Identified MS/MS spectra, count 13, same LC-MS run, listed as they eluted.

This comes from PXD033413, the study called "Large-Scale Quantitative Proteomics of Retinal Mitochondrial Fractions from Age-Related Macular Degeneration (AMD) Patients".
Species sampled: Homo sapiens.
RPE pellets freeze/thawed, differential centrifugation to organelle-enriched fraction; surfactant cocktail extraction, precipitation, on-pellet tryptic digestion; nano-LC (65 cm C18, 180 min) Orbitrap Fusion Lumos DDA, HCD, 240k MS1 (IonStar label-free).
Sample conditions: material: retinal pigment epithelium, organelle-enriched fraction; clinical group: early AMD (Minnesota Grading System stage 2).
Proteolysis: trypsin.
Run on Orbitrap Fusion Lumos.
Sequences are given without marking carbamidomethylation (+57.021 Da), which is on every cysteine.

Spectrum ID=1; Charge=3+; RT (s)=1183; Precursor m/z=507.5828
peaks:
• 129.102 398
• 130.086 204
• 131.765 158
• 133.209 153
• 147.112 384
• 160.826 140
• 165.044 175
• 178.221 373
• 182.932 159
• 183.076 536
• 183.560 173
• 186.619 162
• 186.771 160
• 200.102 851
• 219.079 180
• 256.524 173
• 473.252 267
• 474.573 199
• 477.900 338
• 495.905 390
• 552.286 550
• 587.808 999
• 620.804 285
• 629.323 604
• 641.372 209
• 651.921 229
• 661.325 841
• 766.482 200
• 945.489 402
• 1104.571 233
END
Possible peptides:
1. AQM(ox)ASAGQGKEEAVK [0.90]
Theoretical neutral mass: 1519.7301 Da
Matched intensity: 61%
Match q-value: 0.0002
Source protein: Myosin-14 (MYH14, Q7Z406)
Stretches of unproven order: A1-Q2, S5-A6, G7-V14
Assigned peaks:
| m/z | ion |
|---|---|
| 129.102 | y1-H2O |
| 130.086 | y1-NH3 |
| 147.112 | y1 |
| 183.076 | b2-NH3 |
| 200.102 | b2 |
| 219.079 | internal M(ox)A |
| 473.252 | y9²⁺ |
| 552.286 | y11²⁺ |
| 587.808 | y12²⁺ |
| 629.323 | y13-CH4SO²⁺ |
| 661.325 | y13²⁺ |
| 945.489 | y9 |

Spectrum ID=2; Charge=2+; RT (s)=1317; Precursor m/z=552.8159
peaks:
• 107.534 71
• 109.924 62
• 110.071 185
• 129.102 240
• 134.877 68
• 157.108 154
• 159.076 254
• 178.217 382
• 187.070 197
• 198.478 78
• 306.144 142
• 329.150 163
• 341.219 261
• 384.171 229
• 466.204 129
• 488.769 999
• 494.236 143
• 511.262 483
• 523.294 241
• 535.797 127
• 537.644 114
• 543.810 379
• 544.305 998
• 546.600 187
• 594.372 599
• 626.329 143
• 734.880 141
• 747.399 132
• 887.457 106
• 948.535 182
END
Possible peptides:
1. RPQEPRPPK [0.90]
Theoretical neutral mass: 1103.6200 Da
Matched intensity: 45%
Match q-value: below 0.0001
Source protein: Inactive carboxypeptidase-like protein X2 (CPXM2, Q8N436)
Stretches of unproven order: P2-E4, P5-R6, P7-K9
Assigned peaks:
| m/z | ion |
|---|---|
| 129.102 | y1-H2O |
| 341.219 | y3 |
| 494.236 | b4-NH3 |
| 511.262 | b4 |
| 543.810 | precursor-H2O²⁺ |
| 544.305 | precursor-NH3²⁺ |
| 594.372 | y5 |
| 747.399 | b6-NH3 |
| 948.535 | y8 |

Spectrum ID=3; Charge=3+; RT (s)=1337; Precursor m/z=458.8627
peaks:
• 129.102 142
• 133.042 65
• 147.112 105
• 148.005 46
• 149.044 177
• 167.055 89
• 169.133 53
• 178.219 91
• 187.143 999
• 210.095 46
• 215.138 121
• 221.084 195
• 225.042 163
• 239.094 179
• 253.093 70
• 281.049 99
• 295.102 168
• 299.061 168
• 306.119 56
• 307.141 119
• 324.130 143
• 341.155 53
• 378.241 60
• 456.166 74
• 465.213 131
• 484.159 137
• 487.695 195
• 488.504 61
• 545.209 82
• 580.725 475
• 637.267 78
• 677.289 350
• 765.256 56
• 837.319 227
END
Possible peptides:
1. TIADHCPDSACK [0.99]
Theoretical neutral mass: 1373.5704 Da
Matched intensity: 65%
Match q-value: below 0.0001
Source protein: Catenin alpha-1 (CTNNA1, P35221)
Stretches of unproven order: P7-D8, S9-A10
Assigned peaks:
| m/z | ion |
|---|---|
| 129.102 | y1-H2O |
| 133.042 | Imm-C(cam) |
| 147.112 | y1 |
| 187.143 | a2 |
| 215.138 | b2 |
| 253.093 | internal DH |
| 307.141 | y2 |
| 324.130 | internal ADH |
| 465.213 | y4 |
| 484.159 | internal ADHC |
| 487.695 | y8²⁺ |
| 545.209 | y9²⁺ |
| 580.725 | y10²⁺ |
| 637.267 | y11²⁺ |
| 677.289 | y6 |
| 837.319 | y7 |

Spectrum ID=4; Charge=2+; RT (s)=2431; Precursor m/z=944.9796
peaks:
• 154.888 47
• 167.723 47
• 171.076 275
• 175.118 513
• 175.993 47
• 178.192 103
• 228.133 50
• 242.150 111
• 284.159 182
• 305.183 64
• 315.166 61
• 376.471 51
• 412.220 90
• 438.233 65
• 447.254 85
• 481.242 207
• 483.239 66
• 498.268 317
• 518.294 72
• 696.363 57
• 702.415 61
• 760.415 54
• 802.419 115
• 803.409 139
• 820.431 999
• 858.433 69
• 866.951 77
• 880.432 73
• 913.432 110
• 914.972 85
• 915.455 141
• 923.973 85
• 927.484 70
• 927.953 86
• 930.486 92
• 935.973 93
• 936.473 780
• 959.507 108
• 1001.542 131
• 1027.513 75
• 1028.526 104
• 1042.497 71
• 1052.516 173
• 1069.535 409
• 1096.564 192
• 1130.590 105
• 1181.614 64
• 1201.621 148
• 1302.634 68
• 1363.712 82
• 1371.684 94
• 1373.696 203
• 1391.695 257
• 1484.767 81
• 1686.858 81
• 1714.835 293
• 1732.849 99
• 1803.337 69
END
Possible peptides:
1. LNSWFQHRPPGAPPER [0.90]
Theoretical neutral mass: 1887.9492 Da
Matched intensity: 63%
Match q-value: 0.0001
Source protein: Mannosyl-oligosaccharide glucosidase (MOGS, Q13724)
Stretches of unproven order: L1-N2, W4-H7, P9-A12, P13-E15
Assigned peaks:
| m/z | ion |
|---|---|
| 175.118 | y1 |
| 228.133 | b2 |
| 315.166 | b3 |
| 481.242 | y4-NH3 |
| 483.239 | b4-H2O |
| 498.268 | y4 |
| 696.363 | b12²⁺ |
| 802.419 | y8-H2O |
| 803.409 | y8-NH3 |
| 820.431 | y8 |
| 913.432 | b7 |
| 935.973 | precursor-H2O²⁺ |
| 936.473 | precursor-NH3²⁺ |
| 959.507 | y9-NH3 |
| 1052.516 | b8-NH3 |
| 1069.535 | b8 |
| 1096.564 | y10-NH3 |
| 1302.634 | b11-H2O |
| 1371.684 | y12-NH3 |
| 1373.696 | b12-H2O |
| 1391.695 | b12 |
| 1686.858 | a15 |
| 1714.835 | b15 |

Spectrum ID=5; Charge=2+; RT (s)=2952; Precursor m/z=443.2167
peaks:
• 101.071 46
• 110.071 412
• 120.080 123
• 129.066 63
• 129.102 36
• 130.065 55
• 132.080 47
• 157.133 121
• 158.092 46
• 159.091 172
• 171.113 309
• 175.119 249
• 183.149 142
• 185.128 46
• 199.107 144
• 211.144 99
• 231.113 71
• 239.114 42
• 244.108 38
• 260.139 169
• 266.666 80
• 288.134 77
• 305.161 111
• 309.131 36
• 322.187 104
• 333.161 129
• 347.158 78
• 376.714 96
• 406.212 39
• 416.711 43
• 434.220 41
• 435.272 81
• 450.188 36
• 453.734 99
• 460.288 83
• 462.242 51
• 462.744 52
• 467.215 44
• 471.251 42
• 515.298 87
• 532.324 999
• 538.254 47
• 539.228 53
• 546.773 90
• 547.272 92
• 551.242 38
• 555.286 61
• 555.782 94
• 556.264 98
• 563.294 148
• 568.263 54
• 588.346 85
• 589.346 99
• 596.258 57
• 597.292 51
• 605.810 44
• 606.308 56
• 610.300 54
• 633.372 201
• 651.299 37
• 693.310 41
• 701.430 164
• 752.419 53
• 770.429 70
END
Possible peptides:
1. QFGFMQK [0.85]
2. something else [0.15]
Theoretical neutral mass: 884.4215 Da
Matched intensity: 9%
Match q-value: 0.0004
Source protein: Inositol 1,4,5-trisphosphate-gated calcium channel ITPR1 (ITPR1, Q14643)
Stretches of unproven order: Q1-F2, M5-K7
Assigned peaks:
| m/z | ion |
|---|---|
| 101.071 | a1 |
| 120.080 | Imm-F |
| 129.102 | y1-H2O |
| 305.161 | a3 |
| 333.161 | b3 |
| 406.212 | y3 |
| 434.220 | precursor-H2O²⁺ |
| 610.300 | y5 |

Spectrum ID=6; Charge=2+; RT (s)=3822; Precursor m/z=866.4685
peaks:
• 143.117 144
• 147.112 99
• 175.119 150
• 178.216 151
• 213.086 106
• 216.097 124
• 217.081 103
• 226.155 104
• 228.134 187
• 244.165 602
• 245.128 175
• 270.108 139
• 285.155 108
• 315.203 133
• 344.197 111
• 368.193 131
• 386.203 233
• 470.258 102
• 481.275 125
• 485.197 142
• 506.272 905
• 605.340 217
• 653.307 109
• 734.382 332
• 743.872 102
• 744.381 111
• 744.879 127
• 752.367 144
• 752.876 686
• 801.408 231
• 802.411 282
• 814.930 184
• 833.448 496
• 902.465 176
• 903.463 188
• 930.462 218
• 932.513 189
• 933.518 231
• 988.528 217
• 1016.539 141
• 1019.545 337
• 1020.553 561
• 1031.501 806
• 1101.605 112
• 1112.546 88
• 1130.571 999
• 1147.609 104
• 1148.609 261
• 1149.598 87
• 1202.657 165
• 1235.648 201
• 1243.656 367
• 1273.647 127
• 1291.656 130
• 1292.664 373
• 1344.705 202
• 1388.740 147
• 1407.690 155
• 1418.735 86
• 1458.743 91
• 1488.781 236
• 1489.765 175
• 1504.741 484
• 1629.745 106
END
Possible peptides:
1. FPVWTISHAGHALAPK [0.90]
Theoretical neutral mass: 1730.9257 Da
Matched intensity: 15%
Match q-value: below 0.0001
Source protein: Lipid droplet-associated hydrolase (LDAH, Q9H6V9)
Stretches of unproven order: F1-P2, S7-L13
Assigned peaks:
| m/z | ion |
|---|---|
| 147.112 | y1 |
| 226.155 | y2-H2O |
| 244.165 | y2 |
| 245.128 | b2 |
| 315.203 | y3 |
| 344.197 | b3 |
| 744.879 | b14²⁺ |
| 988.528 | y10 |
| 1101.605 | y11 |
| 1202.657 | y12 |
| 1388.740 | y13 |
| 1488.781 | b14 |
Probably co-isolated: INPDGSQSVVEVPYAR (2+), giving y1 175.119, b2 228.134, y4 506.272, y5 605.340, y6 734.382, y7 833.448, y8 932.513, y9 1019.545, y10 1147.609, y12 1291.656

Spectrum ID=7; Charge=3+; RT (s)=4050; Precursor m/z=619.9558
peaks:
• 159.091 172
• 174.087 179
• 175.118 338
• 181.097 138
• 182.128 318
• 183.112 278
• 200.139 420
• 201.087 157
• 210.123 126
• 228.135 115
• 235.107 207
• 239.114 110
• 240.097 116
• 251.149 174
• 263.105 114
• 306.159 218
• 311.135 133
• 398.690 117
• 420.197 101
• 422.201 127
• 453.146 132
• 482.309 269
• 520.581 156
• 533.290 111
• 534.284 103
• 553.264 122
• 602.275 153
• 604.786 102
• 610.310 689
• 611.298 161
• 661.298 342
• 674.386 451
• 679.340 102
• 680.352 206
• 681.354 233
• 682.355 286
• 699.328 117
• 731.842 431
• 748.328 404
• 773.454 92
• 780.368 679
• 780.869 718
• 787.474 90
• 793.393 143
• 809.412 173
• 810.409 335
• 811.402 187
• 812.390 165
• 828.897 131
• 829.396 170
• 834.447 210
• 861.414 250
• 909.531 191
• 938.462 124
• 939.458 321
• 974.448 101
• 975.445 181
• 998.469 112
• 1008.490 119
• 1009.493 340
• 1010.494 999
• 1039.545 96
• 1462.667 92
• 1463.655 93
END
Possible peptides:
1. NSPPPYGFHLSPEEMR [0.99]
Theoretical neutral mass: 1856.8516 Da
Matched intensity: 32%
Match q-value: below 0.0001
Source protein: Rhomboid-related protein 4 (RHBDD1, Q8TEB9)
Stretches of unproven order: N1-S2, P5-F8, P12-E14
Assigned peaks:
| m/z | ion |
|---|---|
| 174.087 | a2 |
| 175.118 | y1 |
| 306.159 | y2 |
| 422.201 | y7-H2O²⁺ |
| 520.581 | y13³⁺ |
| 602.275 | internal PYGFH |
| 661.298 | y5 |
| 699.328 | internal PPYGFH |
| 731.842 | y12²⁺ |
| 748.328 | y6 |
| 780.368 | y13²⁺ |
| 780.869 | y13²⁺ 13C |
| 828.897 | y14²⁺ |
| 829.396 | y14²⁺ 13C |
| 861.414 | y7 |
| 998.469 | y8 |
| 1462.667 | y12 |

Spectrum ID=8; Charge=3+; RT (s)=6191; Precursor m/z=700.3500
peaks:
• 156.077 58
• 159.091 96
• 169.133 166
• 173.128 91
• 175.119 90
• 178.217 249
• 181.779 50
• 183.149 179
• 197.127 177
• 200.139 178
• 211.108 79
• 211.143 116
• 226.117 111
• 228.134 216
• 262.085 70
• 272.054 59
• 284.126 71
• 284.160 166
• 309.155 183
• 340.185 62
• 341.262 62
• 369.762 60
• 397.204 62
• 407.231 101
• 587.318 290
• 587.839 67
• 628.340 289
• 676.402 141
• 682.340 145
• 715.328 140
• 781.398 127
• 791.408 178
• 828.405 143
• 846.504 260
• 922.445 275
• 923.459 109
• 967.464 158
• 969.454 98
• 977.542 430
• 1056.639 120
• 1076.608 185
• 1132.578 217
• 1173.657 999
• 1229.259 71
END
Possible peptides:
1. HCALSLVGEPIMYPEINR [0.90]
Theoretical neutral mass: 2098.0340 Da
Matched intensity: 22%
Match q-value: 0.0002
Stretches of unproven order: H1-L6, G8-E9, P10-I11, P14-N17
Assigned peaks:
| m/z | ion |
|---|---|
| 175.119 | y1 |
| 284.126 | internal GEP |
| 340.185 | internal EPI |
| 628.340 | y5 |
| 682.340 | b6 |
| 781.398 | b7 |
| 791.408 | y6 |
| 922.445 | y7 |
| 967.464 | b9 |
| 1132.578 | y9 |

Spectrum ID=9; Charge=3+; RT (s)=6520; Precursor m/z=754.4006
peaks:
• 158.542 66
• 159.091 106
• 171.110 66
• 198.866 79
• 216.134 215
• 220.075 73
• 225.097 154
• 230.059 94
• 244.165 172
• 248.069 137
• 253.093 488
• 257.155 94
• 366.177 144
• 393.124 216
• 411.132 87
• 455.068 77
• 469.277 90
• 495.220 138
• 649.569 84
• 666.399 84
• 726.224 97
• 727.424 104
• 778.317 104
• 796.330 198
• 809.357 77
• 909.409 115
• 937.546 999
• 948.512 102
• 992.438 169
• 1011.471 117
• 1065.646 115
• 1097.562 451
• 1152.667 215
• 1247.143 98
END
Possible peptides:
1. DHLEWDLTVSKPLNVELPR [0.99]
Theoretical neutral mass: 2260.1852 Da
Matched intensity: 60%
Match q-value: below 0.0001
Source protein: Protein-serine O-palmitoleoyltransferase porcupine (PORCN, Q9H237)
Stretches of unproven order: D1-H2, W5-D6, T8-V9, P12-R19
Assigned peaks:
| m/z | ion |
|---|---|
| 159.091 | Imm-W |
| 216.134 | internal SK |
| 225.097 | a2 |
| 253.093 | b2 |
| 366.177 | b3 |
| 469.277 | y8²⁺ |
| 495.220 | b4 |
| 778.317 | b6-H2O |
| 796.330 | b6 |
| 909.409 | b7 |
| 937.546 | y8 |
| 948.512 | y16²⁺ |
| 992.438 | b8-H2O |
| 1065.646 | y9 |
| 1152.667 | y10 |

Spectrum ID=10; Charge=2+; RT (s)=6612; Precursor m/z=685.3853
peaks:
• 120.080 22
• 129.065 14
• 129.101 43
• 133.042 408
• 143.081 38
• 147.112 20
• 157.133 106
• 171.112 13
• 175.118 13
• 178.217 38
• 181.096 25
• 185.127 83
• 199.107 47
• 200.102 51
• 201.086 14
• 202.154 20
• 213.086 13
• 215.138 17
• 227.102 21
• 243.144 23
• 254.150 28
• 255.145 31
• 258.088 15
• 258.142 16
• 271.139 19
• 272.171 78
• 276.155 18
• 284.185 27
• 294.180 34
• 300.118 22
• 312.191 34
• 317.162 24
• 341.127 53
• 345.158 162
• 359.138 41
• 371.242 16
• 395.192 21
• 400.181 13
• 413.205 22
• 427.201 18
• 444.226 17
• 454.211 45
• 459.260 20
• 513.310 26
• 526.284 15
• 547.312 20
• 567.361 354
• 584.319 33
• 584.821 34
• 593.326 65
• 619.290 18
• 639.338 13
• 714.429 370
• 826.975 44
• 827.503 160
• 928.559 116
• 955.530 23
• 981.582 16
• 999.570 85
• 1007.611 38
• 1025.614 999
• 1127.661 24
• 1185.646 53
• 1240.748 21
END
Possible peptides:
1. ALCPTIFPVVPR [0.99]
Theoretical neutral mass: 1368.7588 Da
Matched intensity: 77%
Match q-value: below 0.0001
Source protein: Long-chain-fatty-acid--CoA ligase 6 (ACSL6, Q9UKU0)
Stretches of unproven order: A1-L2, T5-I6, P8-V9
Assigned peaks:
| m/z | ion |
|---|---|
| 120.080 | Imm-F |
| 133.042 | Imm-C(cam) |
| 157.133 | a2 |
| 171.112 | internal PT-CO |
| 175.118 | y1 |
| 181.096 | internal PT-H2O |
| 185.127 | b2 |
| 199.107 | internal PT |
| 215.138 | internal TI |
| 255.145 | y2-NH3 |
| 272.171 | y2 |
| 294.180 | internal PTI-H2O |
| 312.191 | internal PTI |
| 317.162 | a3 |
| 341.127 | internal CPT-H2O |
| 345.158 | b3 |
| 359.138 | internal CPT |
| 371.242 | y3 |
| 459.260 | internal PTIF |
| 513.310 | y9²⁺ |
| 567.361 | y5 |
| 584.319 | y10-H2O²⁺ |
| 584.821 | y10-H2O²⁺ 13C |
| 593.326 | y10²⁺ |
| 714.429 | y6 |
| 928.559 | y8 |
| 1007.611 | y9-H2O |
| 1025.614 | y9 |
| 1185.646 | y10 |

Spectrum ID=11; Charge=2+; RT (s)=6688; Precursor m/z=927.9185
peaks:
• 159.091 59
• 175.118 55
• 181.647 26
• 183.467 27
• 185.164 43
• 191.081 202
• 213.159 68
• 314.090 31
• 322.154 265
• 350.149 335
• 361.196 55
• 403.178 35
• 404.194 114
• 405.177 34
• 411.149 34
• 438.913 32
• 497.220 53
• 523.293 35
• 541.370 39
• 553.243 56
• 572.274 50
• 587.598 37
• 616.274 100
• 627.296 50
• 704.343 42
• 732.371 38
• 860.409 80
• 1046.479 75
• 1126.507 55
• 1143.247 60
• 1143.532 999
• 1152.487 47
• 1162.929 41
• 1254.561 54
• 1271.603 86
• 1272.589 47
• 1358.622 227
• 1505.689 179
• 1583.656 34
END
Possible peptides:
1. YWFSQPGEQGQWWR [0.99]
Theoretical neutral mass: 1853.8274 Da
Matched intensity: 70%
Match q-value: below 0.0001
Source protein: Lipase maturation factor 2 (LMF2, Q9BU23)
Stretches of unproven order: Y1-W2, G7-E8, G10-W12
Assigned peaks:
| m/z | ion |
|---|---|
| 159.091 | Imm-W |
| 175.118 | y1 |
| 322.154 | a2 |
| 350.149 | b2 |
| 361.196 | y2 |
| 497.220 | b3 |
| 572.274 | y9²⁺ |
| 627.296 | y10-H2O²⁺ |
| 732.371 | y5 |
| 860.409 | y6 |
| 1046.479 | y8 |
| 1126.507 | y9-NH3 |
| 1143.532 | y9 |
| 1254.561 | y10-NH3 |
| 1271.603 | y10 |
| 1358.622 | y11 |
| 1505.689 | y12 |

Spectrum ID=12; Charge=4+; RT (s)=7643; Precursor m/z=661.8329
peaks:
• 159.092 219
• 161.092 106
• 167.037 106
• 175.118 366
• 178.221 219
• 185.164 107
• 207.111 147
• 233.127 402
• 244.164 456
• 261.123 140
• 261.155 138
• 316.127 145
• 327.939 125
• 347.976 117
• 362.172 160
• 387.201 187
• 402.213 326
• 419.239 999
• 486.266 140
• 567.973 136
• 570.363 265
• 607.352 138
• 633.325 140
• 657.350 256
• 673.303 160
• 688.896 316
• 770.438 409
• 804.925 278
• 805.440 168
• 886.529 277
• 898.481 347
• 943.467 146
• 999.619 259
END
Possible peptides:
1. TSQENISFETMYDVLSTKPVLNK [0.90]
Theoretical neutral mass: 2643.3102 Da
Matched intensity: 25%
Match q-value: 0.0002
Source protein: Acid ceramidase (ASAH1, Q13510)
Stretches of unproven order: T1-I6, S7-E9, T10-M11, D13-V14, S16-K18, P19-L21, N22-K23
Assigned peaks:
| m/z | ion |
|---|---|
| 161.092 | a2 |
| 261.155 | y2 |
| 570.363 | y5 |
| 607.352 | y11²⁺ |
| 673.303 | b6 |
| 688.896 | y12²⁺ |
| 804.925 | y14²⁺ |
| 886.529 | y8 |
| 999.619 | y9 |

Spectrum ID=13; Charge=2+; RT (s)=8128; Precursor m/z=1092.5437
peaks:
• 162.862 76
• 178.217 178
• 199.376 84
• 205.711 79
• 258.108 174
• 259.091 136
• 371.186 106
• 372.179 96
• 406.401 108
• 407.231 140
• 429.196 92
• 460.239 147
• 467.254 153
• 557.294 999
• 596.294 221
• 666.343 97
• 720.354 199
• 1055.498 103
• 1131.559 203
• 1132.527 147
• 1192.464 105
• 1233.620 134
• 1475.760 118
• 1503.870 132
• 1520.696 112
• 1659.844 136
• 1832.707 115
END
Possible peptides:
1. (pyro)-QLLEELDKTPWQYPPESK [0.90]
Theoretical neutral mass: 2183.0787 Da
Matched intensity: 49%
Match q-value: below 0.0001
Source protein: 2-hydroxyacyl-CoA lyase 1 (HACL1, Q9UJ83)
Stretches of unproven order: Q1-E4, L6-T9, P10-Q12, P15-K18
Assigned peaks:
| m/z | ion |
|---|---|
| 259.091 | internal EE |
| 372.179 | internal LEE |
| 460.239 | y4 |
| 467.254 | b4 |
| 557.294 | y5 |
| 596.294 | b5 |
| 720.354 | y6 |
| 1131.559 | y9 |